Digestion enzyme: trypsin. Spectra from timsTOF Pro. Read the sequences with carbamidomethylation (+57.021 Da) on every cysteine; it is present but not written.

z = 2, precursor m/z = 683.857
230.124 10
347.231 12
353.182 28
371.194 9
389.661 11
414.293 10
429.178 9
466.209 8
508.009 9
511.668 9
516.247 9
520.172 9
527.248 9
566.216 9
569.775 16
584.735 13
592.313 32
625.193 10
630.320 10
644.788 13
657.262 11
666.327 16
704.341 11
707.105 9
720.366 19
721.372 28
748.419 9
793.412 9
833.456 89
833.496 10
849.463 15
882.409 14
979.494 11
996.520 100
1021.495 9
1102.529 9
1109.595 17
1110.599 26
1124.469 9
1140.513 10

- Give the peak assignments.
  347.231 [y3] | 353.182 [b3-H2O] | 371.194 [b3] | 516.247 [b4-H2O] | 592.313 [y5] | 630.320 [b5-NH3] | 720.366 [y6] | 833.456 [y7] | 979.494 [y8-NH3] | 996.520 [y8] | 1109.595 [y9]

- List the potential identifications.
  EQLYLQMNSLK
Est. probability: 99%

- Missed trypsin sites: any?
  None present.

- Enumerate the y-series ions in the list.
  y3, y5, y6, y7, y8 and y9.